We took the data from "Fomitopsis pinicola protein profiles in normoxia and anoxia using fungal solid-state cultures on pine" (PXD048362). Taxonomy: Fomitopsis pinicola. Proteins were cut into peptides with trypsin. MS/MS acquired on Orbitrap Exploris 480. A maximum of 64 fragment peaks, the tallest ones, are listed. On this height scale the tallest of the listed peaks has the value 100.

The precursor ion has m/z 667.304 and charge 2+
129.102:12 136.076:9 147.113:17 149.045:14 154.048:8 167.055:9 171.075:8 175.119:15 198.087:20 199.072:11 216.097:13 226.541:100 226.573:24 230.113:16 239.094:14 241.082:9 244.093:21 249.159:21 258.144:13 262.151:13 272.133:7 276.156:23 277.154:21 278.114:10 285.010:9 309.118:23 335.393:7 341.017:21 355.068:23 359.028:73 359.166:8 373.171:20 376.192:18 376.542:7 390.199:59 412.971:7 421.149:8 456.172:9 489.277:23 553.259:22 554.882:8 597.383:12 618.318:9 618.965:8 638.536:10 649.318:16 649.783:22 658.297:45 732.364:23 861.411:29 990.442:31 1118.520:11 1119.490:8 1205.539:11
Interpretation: QSQEENELNSR (prob. 0.99)
Modified residues: none | Formula: C51H84N18O24 | Calculated monoisotopic mass: 1332.5906 Da | Explained intensity: 29% | Measured neutral mass: 1332.593 Da
Peak identities: 175.119 = y1 | 198.087 = b2-H2O | 199.072 = b2-NH3 | 216.097 = b2 | 262.151 = y2 | 359.166 = y3-NH3 | 376.192 = y3 | 456.172 = b4-NH3 | 489.277 = y4 | 618.318 = y5 | 658.297 = precursor-H2O²⁺ | 732.364 = y6 | 861.411 = y7 | 990.442 = y8 | 1118.520 = y9 | 1205.539 = y10